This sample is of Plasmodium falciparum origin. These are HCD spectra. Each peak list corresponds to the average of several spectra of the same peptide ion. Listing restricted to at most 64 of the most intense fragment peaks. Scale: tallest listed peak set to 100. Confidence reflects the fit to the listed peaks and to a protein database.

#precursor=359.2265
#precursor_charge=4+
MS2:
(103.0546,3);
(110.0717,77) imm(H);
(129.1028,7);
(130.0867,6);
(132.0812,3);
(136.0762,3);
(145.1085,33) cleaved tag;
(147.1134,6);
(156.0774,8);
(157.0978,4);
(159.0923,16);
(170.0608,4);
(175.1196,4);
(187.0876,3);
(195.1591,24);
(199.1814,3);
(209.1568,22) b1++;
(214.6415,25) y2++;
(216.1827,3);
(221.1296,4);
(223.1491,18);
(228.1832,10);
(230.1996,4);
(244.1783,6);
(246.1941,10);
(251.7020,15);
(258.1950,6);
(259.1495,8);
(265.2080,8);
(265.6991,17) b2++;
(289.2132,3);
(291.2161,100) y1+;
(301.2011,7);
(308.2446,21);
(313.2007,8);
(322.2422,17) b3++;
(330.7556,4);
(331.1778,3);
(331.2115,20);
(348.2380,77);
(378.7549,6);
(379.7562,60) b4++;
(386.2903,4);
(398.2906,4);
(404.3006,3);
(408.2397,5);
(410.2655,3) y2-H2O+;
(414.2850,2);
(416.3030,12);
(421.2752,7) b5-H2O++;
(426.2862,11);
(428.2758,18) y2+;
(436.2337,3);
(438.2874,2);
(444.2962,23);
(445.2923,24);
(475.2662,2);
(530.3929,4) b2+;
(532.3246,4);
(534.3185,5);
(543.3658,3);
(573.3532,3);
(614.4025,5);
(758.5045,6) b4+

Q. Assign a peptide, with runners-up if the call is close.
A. {"(itraq4)-K(itraq4)ILDTFHK(itraq4)": 0.99}

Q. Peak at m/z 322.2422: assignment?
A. m/z 322.2422 is assigned as b3++, that is, the first 3 residues (KIL), charge 2+.

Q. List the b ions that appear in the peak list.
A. b1, b2, b3 and b4.

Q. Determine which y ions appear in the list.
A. y1 and y2.